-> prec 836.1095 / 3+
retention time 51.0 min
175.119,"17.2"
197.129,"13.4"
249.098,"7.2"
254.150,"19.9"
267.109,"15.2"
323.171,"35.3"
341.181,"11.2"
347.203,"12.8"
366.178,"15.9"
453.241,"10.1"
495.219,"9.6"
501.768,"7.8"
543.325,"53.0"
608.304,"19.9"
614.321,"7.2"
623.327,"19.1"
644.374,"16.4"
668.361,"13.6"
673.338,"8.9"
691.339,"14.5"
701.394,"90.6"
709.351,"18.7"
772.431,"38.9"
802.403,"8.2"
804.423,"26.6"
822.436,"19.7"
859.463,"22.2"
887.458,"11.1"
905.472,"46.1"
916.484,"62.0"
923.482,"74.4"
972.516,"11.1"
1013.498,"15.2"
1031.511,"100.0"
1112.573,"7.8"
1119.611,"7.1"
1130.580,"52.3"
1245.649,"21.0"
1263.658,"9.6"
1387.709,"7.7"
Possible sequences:
1. EHVELTLTPVGSLVDGSAGTPVTAR | confident, 99%
Formula: C108H180N30O38
Monoisotopic mass: 2505.3075 Da
Matched intensity: 90%
Protein: Uncharacterized protein (MXAN_2462, Q1D9J1)
Residues: 200-224
Species: Myxococcus xanthus
Annotation:
y11+ 1031.511
y7+ 701.394
b8+ 923.482
y10+ 916.484
y5+ 543.325
y12+ 1130.580
b8-H2O+ 905.472
y8+ 772.431
b7-H2O+ 804.423
y9+ 859.463
b12-H2O+ 1245.649
b5+ 608.304
internal PVG 254.150
b7+ 822.436
b12-H2O++ 623.327
b6+ 709.351
y1+ 175.119
y6+ 644.374
b3+ 366.178
b2+ 267.109
y11-H2O+ 1013.498
b6-H2O+ 691.339
internal PV 197.129
y3+ 347.203
internal PVGS 341.181
b8-H2O++ 453.241
b12+ 1263.658
b4+ 495.219
b9-H2O++ 501.768
y12-H2O+ 1112.573
y15+ 1387.709
b2-H2O+ 249.098
b10+ 1119.611

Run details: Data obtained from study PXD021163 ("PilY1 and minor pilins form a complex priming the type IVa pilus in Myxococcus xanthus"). Biological source: Myxococcus xanthus DK 1622. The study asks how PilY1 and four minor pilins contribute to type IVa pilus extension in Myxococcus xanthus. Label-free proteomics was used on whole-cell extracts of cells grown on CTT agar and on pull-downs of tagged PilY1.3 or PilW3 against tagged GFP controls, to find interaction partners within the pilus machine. The digestion used trypsin. Spectra were acquired on Q Exactive.